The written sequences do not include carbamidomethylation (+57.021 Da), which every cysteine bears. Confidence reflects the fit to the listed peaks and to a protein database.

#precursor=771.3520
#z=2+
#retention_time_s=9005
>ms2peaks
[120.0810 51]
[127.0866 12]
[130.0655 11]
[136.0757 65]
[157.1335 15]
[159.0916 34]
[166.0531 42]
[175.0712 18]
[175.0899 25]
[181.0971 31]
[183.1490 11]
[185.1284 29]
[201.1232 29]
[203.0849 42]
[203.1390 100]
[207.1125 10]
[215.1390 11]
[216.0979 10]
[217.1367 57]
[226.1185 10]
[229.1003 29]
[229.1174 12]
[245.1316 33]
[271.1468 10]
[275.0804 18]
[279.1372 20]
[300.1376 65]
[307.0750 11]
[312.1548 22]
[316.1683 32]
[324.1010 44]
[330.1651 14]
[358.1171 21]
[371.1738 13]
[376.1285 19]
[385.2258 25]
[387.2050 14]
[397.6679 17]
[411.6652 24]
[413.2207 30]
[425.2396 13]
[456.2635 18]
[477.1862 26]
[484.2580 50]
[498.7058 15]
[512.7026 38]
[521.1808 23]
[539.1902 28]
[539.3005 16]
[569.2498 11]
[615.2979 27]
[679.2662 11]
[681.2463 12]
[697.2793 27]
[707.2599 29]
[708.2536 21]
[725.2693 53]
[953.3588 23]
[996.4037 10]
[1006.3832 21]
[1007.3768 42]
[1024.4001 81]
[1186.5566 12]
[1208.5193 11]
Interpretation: YCNTWPMAIAMLA
Estimated probability: 99%
Elemental formula: C69H104N16O18S3; Precursor mass error: +1.2 ppm; Taxon: Dicentrarchus labrax; Neutral mass: 1540.689 Da; Termini: one end was not made by the enzyme; Order not fixed by the main ion series: Y1-C2, N3-T4, P6-M7, I9-A10, L12-A13
Peak assignments: 136.0757 (immonium Y) | 159.0916 (immonium W) | 185.1284 (y2-H2O) | 203.1390 (y2) | 300.1376 (PMA internal) | 316.1683 (y3-H2O) | 324.1010 (b2) | 358.1171 (CNT-H2O internal) | 376.1285 (CNT internal) | 387.2050 (y4-H2O) | 413.2207 (PMAI internal) | 484.2580 (PMAIA internal) | 521.1808 (b4-H2O) | 539.1902 (b4) | 615.2979 (PMAIAM internal) | 697.2793 (a5) | 707.2599 (b5-H2O) | 725.2693 (b5) | 953.3588 (b7) | 996.4037 (a8) | 1006.3832 (b8-H2O) | 1007.3768 (b8-NH3) | 1024.4001 (b8) | 1208.5193 (b10)

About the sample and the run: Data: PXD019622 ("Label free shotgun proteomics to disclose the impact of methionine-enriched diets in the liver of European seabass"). The specimen is from Dicentrarchus labrax. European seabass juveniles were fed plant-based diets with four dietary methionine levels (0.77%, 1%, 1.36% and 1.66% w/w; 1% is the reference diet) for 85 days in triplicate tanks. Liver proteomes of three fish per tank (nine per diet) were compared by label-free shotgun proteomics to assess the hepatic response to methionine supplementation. Recorded for this sample: material: liver; time: 85 days of feeding. Protein cleavage by trypsin. Measured on Q Exactive.